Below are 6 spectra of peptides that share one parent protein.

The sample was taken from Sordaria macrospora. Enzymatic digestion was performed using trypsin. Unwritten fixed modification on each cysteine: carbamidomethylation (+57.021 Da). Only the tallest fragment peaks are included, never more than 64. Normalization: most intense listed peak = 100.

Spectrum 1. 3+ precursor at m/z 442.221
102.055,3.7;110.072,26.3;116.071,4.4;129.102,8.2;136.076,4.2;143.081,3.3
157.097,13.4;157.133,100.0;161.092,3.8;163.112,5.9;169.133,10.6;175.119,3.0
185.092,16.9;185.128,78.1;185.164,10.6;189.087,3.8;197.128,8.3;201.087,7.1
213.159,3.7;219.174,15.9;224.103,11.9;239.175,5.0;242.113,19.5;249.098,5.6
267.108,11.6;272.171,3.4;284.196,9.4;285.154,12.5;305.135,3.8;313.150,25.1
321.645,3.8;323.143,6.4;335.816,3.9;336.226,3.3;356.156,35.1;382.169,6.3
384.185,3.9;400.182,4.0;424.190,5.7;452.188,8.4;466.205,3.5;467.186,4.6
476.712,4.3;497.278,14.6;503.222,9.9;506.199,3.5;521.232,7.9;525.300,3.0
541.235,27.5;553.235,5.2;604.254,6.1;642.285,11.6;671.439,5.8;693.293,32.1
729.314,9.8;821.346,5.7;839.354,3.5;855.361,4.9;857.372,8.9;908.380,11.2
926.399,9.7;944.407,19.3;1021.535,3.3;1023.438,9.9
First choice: AIVPSGASTGQHEA - 99%
Marked peaks: 102.055 is E immonium | 110.072 is H immonium | 157.097 is internal PS-CO | 157.133 is a2 | 161.092 is internal ST-CO | 169.133 is internal VP-CO | 185.092 is internal PS | 185.128 is b2 | 185.164 is internal IV-CO | 189.087 is internal ST | 197.128 is internal VP | 201.087 is y2-H2O | 213.159 is internal IV | 224.103 is internal PSG-H2O | 242.113 is internal PSG | 249.098 is internal HE-H2O | 267.108 is internal HE | 284.196 is b3 | 313.150 is internal PSGA | 321.645 is y6++ | 323.143 is internal GQH | 356.156 is y3 | 400.182 is internal PSGAS | 424.190 is internal TGQH | 452.188 is internal GQHE | 466.205 is y4-H2O | 467.186 is y4-NH3 | 521.232 is y11++ | 525.300 is b6 | 541.235 is y5 | 642.285 is y6 | 729.314 is y7 | 857.372 is y9 | 926.399 is y10-H2O | 944.407 is y10 | 1023.438 is y11-H2O

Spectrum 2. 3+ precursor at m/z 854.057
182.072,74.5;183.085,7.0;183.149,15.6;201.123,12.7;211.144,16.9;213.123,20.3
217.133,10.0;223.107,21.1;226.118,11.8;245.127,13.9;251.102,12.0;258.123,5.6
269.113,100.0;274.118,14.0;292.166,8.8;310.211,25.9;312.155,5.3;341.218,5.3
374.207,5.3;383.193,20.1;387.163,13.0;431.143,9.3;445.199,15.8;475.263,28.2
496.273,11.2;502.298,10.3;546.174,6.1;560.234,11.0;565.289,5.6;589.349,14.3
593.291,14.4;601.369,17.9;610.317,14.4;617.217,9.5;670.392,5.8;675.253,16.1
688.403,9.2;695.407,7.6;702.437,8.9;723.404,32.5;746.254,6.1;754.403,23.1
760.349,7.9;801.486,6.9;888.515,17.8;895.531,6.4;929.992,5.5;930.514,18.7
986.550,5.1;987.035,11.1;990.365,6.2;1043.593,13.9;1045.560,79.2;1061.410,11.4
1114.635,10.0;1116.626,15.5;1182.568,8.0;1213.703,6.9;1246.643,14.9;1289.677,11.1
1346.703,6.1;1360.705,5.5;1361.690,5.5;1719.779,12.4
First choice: KYPIVSIEDPFAEDDWEAWSY - 99%
Marked peaks: 251.102 is y2-H2O | 269.113 is y2 | 292.166 is b2 | 310.211 is internal PIV | 374.207 is internal YPI | 387.163 is internal WEA | 431.143 is internal AEDD | 502.298 is b4 | 560.234 is internal PFAED | 601.369 is b5 | 670.392 is b6-H2O | 688.403 is b6 | 801.486 is b7 | 1045.560 is b9 | 1289.677 is b11 | 1360.705 is b12

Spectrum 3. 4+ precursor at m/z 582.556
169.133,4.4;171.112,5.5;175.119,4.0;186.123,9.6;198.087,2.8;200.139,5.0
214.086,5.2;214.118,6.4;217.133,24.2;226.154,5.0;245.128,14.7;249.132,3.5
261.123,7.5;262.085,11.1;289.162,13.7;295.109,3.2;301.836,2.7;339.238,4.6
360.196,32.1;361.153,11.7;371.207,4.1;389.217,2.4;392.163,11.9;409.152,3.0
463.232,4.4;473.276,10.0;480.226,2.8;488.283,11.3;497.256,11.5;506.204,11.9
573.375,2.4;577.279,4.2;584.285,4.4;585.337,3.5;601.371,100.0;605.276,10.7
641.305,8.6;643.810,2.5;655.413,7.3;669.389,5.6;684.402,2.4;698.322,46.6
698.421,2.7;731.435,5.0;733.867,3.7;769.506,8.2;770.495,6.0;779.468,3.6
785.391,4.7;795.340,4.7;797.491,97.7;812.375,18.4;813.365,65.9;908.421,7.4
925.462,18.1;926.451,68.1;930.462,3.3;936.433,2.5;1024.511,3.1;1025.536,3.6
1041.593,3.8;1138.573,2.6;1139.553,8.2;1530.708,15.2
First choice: KPYVLPVPFM[Oxidation]N[Deamidated]VLNGGSHAGGR - 95%
Marked peaks: 175.119 is y1 | 217.133 is internal PF-CO | 226.154 is b2 | 245.128 is internal PF | 249.132 is y5++ | 261.123 is internal PY | 289.162 is y3 | 295.109 is internal FM[Oxidation] | 360.196 is y4 | 371.207 is b3-H2O | 389.217 is b3 | 392.163 is internal PFM[Oxidation] | 463.232 is y10++ | 473.276 is internal PYVL | 480.226 is y5-NH3 | 488.283 is b4 | 497.256 is y5 | 573.375 is a5 | 584.285 is y6 | 601.371 is b5 | 641.305 is y7 | 698.322 is y8 | 698.421 is b6 | 779.468 is b7-H2O | 795.340 is y9-NH3 | 797.491 is b7 | 812.375 is y9 | 908.421 is y10-NH3 | 925.462 is y10 | 1024.511 is y11 | 1041.593 is b9 | 1139.553 is y12 | 1530.708 is y15

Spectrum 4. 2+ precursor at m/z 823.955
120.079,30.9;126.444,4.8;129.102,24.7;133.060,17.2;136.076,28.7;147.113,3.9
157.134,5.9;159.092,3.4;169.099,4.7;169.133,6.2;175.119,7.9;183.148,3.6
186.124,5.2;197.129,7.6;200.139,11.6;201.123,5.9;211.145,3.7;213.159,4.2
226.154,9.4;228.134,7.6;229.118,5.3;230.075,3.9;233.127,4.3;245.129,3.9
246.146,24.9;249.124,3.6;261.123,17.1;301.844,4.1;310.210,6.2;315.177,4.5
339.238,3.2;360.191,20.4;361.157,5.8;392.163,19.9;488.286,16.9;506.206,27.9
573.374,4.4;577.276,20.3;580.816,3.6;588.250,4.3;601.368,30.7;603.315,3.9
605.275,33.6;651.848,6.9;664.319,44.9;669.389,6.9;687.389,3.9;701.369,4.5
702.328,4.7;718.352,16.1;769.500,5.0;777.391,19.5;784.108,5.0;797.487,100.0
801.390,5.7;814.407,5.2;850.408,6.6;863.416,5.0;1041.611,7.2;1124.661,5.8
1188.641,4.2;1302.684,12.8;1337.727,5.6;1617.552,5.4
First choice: KPYVLPVPFM[Oxidation]NVLN - 99%
Marked peaks: 120.079 is F immonium | 133.060 is y1 | 136.076 is Y immonium | 169.133 is internal PV-CO | 183.148 is internal LP-CO | 197.129 is internal PV | 211.145 is internal LP | 213.159 is internal VL | 226.154 is b2 | 228.134 is y2-H2O | 229.118 is y2-NH3 | 233.127 is internal PY-CO | 245.129 is internal PF | 246.146 is y2 | 261.123 is internal PY | 310.210 is internal VLP | 360.191 is internal PYV | 392.163 is internal PFM[Oxidation] | 488.286 is b4 | 506.206 is internal PFM[Oxidation]N | 573.374 is a5 | 601.368 is b5 | 605.275 is internal PFM[Oxidation]NV | 651.848 is b11++ | 702.328 is internal PVPFM[Oxidation]N | 718.352 is internal PFM[Oxidation]NVL | 769.500 is a7 | 797.487 is b7 | 850.408 is y7 | 1041.611 is b9 | 1188.641 is b10 | 1302.684 is b11

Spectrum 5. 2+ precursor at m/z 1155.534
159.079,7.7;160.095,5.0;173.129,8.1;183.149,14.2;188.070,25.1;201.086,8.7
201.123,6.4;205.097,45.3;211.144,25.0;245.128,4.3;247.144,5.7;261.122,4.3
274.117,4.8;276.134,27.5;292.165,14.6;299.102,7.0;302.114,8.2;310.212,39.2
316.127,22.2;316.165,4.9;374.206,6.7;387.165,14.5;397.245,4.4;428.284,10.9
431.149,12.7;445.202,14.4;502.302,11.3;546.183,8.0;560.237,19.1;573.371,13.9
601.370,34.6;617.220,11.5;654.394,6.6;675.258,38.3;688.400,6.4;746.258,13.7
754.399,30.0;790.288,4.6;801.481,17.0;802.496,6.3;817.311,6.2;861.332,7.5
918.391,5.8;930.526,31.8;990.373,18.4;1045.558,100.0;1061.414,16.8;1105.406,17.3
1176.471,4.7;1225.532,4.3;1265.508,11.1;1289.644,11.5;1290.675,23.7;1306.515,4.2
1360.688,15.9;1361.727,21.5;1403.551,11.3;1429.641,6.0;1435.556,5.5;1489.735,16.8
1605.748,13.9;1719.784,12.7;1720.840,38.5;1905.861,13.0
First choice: KYPIVSIEDPFAEDDWEAW - 99%
Marked peaks: 205.097 is y1 | 276.134 is y2 | 292.165 is b2 | 310.212 is internal PIV | 316.165 is internal PFA | 374.206 is internal YPI | 387.165 is y3-H2O | 397.245 is internal PIVS | 502.302 is b4 | 546.183 is internal EDDW | 560.237 is internal PFAED | 573.371 is a5 | 601.370 is b5 | 675.258 is internal PFAEDD | 688.400 is b6 | 801.481 is b7 | 930.526 is b8 | 1045.558 is b9 | 1265.508 is y10 | 1489.735 is b13 | 1719.784 is b15 | 1905.861 is b16

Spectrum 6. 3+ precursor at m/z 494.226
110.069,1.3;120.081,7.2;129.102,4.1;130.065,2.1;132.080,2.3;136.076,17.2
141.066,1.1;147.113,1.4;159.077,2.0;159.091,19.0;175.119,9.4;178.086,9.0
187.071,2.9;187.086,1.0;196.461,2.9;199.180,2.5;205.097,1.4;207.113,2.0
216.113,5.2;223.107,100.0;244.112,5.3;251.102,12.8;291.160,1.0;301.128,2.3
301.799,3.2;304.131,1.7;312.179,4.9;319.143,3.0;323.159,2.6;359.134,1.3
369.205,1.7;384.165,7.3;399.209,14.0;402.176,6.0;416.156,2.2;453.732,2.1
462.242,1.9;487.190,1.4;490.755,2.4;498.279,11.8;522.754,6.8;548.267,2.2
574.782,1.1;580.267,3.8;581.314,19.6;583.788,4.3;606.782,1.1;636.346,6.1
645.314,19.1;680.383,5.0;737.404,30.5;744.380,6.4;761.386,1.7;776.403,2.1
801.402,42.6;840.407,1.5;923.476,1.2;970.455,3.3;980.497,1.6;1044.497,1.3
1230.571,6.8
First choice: SYADGWGVM[Oxidation]VSHR - 99%
Marked peaks: 110.069 is H immonium | 136.076 is Y immonium | 159.077 is internal AD-CO | 159.091 is W immonium | 175.119 is y1 | 187.071 is internal AD | 223.107 is a2 | 251.102 is b2 | 291.160 is y5-CH4SO++ | 301.128 is internal GWG | 304.131 is b3-H2O | 312.179 is y2 | 323.159 is y5++ | 359.134 is internal DGW | 399.209 is y3 | 416.156 is internal DGWG | 490.755 is y9-CH4SO++ | 498.279 is y4 | 522.754 is y9++ | 548.267 is y10-CH4SO++ | 580.267 is y10++ | 581.314 is y5-CH4SO | 606.782 is y11-H2O++ | 645.314 is y5 | 680.383 is y6-CH4SO | 737.404 is y7-CH4SO | 744.380 is y6 | 801.402 is y7 | 970.455 is y8-NH3 | 1044.497 is y9 | 1230.571 is y11

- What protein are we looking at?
  Enolase (SMACR_00379, A0A8S8ZQ61).

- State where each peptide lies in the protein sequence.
  AIVPSGASTGQHEA (33-46), KPYVLPVPFMNVLN (142-155), KPYVLPVPFMNVLNGGSHAGGR (142-163), KYPIVSIEDPFAEDDWEAW (290-308), KYPIVSIEDPFAEDDWEAWSY (290-310), SYADGWGVMVSHR (364-376).

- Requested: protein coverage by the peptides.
  Sequence coverage: 70/438 residues, 16%.